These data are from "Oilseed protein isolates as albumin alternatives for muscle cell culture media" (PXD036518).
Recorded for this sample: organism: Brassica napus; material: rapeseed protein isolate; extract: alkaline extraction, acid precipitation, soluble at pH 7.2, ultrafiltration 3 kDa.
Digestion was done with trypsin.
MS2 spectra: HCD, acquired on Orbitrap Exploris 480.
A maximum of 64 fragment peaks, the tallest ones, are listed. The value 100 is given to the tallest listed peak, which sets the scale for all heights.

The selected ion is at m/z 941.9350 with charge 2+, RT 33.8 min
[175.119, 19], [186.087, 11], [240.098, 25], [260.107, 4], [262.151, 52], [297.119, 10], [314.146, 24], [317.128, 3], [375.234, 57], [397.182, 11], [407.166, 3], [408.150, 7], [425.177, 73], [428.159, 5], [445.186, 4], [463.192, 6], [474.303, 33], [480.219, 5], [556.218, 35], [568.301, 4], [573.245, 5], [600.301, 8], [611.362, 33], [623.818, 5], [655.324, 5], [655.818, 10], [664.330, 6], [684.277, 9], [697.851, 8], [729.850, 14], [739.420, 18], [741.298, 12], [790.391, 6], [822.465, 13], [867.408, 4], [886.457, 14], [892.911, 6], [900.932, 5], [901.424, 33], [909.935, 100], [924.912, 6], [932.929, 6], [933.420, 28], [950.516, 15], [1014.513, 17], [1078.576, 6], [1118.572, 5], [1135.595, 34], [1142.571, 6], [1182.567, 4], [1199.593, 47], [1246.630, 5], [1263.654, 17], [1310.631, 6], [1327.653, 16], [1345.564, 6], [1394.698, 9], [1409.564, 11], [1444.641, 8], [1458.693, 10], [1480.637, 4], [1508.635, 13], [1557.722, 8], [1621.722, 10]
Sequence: [Gln->pyro-Glu]-QQGQMQGQQM[Oxidation]QHVISR 0.99
Mods: cyclisation to pyroglutamate on the N-terminus and oxidation on M10
Elemental formula: C75H123N27O26S2
Mass error: -1.0 ppm
Cleavages seen: 14 of 15
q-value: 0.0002
Measured neutral mass: 1881.855 Da
Peak identities: 175.119 -> y1; 186.087 -> internal QG; 240.098 -> b2; 260.107 -> internal QM; 262.151 -> y2; 297.119 -> b3; 314.146 -> internal QGQ; 317.128 -> internal GQM; 375.234 -> y3; 397.182 -> a4; 407.166 -> b4-H2O; 408.150 -> b4-NH3; 425.177 -> b4; 445.186 -> internal QGQM; 474.303 -> y4; 556.218 -> b5; 568.301 -> y10-CH4SO 2+; 600.301 -> y10 2+; 611.362 -> y5; 655.324 -> y11-H2O 2+; 655.818 -> y11-NH3 2+; 664.330 -> y11 2+; 684.277 -> b6; 697.851 -> y12-CH4SO 2+; 729.850 -> y12 2+; 739.420 -> y6; 741.298 -> b7; 886.457 -> y7; 909.935 -> precursor-CH4SO 2+; 932.929 -> precursor-H2O 2+; 933.420 -> precursor-NH3 2+; 950.516 -> y8-CH4SO; 1014.513 -> y8; 1078.576 -> y9-CH4SO; 1135.595 -> y10-CH4SO; 1142.571 -> y9; 1182.567 -> y10-NH3; 1199.593 -> y10; 1263.654 -> y11-CH4SO; 1310.631 -> y11-NH3; 1327.653 -> y11; 1345.564 -> b12-CH4SO; 1394.698 -> y12-CH4SO; 1409.564 -> b12; 1444.641 -> b13-CH4SO; 1458.693 -> y12; 1480.637 -> a13; 1508.635 -> b13; 1557.722 -> b14-CH4SO; 1621.722 -> b14